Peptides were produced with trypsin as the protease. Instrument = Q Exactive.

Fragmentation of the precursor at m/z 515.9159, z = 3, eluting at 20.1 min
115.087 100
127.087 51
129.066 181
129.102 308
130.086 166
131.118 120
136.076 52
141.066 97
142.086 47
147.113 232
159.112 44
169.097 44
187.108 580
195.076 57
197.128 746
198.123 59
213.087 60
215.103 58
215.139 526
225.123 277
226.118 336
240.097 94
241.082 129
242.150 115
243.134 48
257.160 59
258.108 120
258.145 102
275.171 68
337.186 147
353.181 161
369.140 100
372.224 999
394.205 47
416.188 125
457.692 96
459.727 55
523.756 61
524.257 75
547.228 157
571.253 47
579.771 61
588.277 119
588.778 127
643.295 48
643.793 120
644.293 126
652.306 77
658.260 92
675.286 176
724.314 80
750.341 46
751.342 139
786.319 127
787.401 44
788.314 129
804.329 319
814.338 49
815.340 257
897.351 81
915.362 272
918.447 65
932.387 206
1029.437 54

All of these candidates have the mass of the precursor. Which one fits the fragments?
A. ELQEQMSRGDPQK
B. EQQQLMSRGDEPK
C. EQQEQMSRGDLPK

Answer: A (ELQEQMSRGDPQK). b and y ions with a match: 11 for A, 3 for B and 2 for C.

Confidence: 99%
Peak annotations: 147.113 [y1], 275.171 [y2], 372.224 [y3], 787.401 [y7], 394.205 [y7(2+)], 918.447 [y8], 459.727 [y8(2+)], 523.756 [y9(2+)], 588.277 [y10(2+)], 652.306 [y11(2+)], 243.134 [b2], 129.102 [y1-H2O], 130.086 [y1-NH3], 257.160 [y2-H2O], 258.145 [y2-NH3], 643.295 [y11-H2O(2+)], 643.793 [y11-NH3(2+)], 225.123 [b2-H2O], 353.181 [b3-H2O], 215.139 [a2], 416.188 [int. SRGD], 524.257 [y9(2+) M+1], 588.778 [y10(2+) M+1], 644.293 [y11-NH3(2+) M+1]